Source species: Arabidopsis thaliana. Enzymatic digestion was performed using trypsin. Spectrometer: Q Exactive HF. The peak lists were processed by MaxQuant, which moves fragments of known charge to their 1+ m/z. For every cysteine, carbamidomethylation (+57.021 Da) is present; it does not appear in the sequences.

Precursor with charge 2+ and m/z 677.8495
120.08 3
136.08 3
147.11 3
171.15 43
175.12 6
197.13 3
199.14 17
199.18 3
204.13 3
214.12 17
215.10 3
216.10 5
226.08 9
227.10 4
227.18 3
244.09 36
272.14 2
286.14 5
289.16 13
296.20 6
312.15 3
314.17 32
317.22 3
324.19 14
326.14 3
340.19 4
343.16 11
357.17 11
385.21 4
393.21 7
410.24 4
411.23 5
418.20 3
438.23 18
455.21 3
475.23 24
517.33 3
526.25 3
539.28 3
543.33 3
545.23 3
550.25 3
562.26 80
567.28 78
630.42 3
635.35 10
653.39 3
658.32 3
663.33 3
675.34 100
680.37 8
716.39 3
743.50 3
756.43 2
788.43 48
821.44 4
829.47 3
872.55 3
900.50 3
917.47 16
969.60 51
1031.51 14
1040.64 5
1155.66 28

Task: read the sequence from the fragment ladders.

At charge 2+, a precursor m/z of 677.8495 gives a neutral mass of 1353.684 Da.

Stepping through the y ions from the C-terminus, beginning from water plus a proton (19.018):
y1 175.12: +156.10 = R
y2 289.16: +114.04 = N
y3 418.20: +129.04 = E
y4 475.23: +57.03 = G
y5 562.26: +87.03 = S
y6 675.34: +113.08 = L/I
y7 788.43: +113.09 = L/I
y8 917.47: +129.04 = E
y9 1031.51: +114.04 = N
Spacing between the final y ion and MH+: 323.18 = a gap (residues unknown)

b fragments, read from the N-terminus, starting with one proton (1.007):
b 324.19: +323.18 = a gap (residues unknown)
b 438.23: +114.04 = N
b 567.28: +129.05 = E
b 680.37: +113.09 = L/I

Putting the steps together: <gap 323.18>NELLSGENR. This is not a full sequence. L stands for leucine or isoleucine, which have the same mass.

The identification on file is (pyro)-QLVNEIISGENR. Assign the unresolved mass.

Gap 323.18 -> (pyro)-QLV (323.185)
The whole peptide comes to 1353.689 Da, against 1353.684 measured.

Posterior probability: 99%
What each peak is:
175.12  y1
289.16  y2
418.20  y3
475.23  y4
562.26  y5
675.34  y6
788.43  y7
917.47  y8
1031.51  y9
324.19  b3
438.23  b4
567.28  b5
680.37  b6
272.14  y2-NH3
545.23  y5-NH3
658.32  y6-NH3
550.25  b5-NH3
663.33  b6-NH3
197.13  a2
296.20  a3
410.24  a4
539.28  a5
199.18  int(II-CO)
214.12  int(VN)
216.10  int(NE-CO)
226.08  int(NE-H2O)
227.18  int(II)
244.09  int(NE)
343.16  int(VNE)
357.17  int(NEI)